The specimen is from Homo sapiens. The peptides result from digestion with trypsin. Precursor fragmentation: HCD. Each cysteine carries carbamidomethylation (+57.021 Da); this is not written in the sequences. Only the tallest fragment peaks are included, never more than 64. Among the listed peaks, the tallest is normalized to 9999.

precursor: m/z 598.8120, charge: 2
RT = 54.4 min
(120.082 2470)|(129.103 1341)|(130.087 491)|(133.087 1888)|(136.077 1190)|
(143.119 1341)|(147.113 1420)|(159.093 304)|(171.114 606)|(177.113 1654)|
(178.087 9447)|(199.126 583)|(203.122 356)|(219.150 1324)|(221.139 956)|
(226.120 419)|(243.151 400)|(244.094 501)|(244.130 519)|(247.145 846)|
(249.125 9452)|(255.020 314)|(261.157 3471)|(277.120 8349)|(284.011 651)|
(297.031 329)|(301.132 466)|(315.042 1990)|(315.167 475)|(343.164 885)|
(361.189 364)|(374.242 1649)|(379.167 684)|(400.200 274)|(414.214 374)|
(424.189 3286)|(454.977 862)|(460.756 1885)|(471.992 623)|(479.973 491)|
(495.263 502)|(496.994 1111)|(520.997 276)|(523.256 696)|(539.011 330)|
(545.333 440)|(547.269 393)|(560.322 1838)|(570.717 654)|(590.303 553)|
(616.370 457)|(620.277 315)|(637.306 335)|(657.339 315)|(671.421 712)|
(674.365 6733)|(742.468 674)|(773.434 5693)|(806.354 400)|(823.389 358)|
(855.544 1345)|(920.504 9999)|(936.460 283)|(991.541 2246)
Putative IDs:
1. (ac)-YAFVNWINK: 99%
Formula: C59H81N13O14 | Calculated mass: 1195.6026 Da | Precursor mass error: +5.7 ppm | Order taken from the database: none
Annotation:
- y7, 920.504
- a2, 249.125
- a1, 178.087
- b2, 277.120
- y5, 674.365
- y6, 773.434
- y2, 261.157
- b3, 424.189
- imm. F, 120.082
- y8, 991.541
- y7²⁺, 460.756
- y4, 560.322
- y3, 374.242
- y1, 147.113
- y1-H2O, 129.103
- internal-FV-CO, 219.150
- imm. Y, 136.077
- internal-FV, 247.145
- b4, 523.256
- parent-NH3²⁺, 590.303
- y2-NH3, 244.130
- a4, 495.263
- y1-NH3, 130.087
- internal-NW, 301.132
- b6-NH3, 806.354
- internal-FVNW, 547.269
- internal-NWI, 414.214
- internal-FVN, 361.189
- b6, 823.389
- b5, 637.306
- b5-NH3, 620.277
- y5-NH3, 657.339
- imm. W, 159.093
- b7, 936.460
- internal-VNW, 400.200